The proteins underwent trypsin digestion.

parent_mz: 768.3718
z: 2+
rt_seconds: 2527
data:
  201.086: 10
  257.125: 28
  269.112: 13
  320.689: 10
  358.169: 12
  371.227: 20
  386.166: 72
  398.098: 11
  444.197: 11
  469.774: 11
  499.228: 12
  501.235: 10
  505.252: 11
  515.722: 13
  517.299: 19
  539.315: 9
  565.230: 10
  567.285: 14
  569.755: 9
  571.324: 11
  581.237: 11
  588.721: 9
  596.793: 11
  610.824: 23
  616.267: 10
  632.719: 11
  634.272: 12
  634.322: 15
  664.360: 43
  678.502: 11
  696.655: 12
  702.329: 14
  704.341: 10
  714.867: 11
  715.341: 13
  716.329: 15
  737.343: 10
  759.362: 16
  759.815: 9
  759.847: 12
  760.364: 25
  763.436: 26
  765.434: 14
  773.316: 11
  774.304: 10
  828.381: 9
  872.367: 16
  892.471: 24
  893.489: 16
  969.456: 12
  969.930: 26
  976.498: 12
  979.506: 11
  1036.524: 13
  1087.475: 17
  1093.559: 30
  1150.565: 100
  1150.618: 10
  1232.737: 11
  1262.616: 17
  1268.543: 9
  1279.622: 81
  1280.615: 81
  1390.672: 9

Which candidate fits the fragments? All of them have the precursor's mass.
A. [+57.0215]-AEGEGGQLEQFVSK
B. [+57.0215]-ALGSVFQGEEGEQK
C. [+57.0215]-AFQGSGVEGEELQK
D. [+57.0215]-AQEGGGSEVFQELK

D = [+57.0215]-AQEGGGSEVFQELK. Matched b and y ion counts: 1 for A, 1 for B, 2 for C and 14 for D.

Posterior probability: 90%
Marked peaks: 257.125 -> b2, 358.169 -> a3, 371.227 -> y3-H2O, 386.166 -> b3, 517.299 -> y4, 567.285 -> y11-NH3^2, 664.360 -> y5, 704.341 -> y13^2, 759.362 -> p-H2O^2, 759.847 -> p-NH3^2, 763.436 -> y6, 773.316 -> b8, 872.367 -> b9, 892.471 -> y7, 979.506 -> y8, 1036.524 -> y9, 1093.559 -> y10, 1150.565 -> y11, 1279.622 -> y12, 1280.615 -> y12 iso1, 1390.672 -> y13-NH3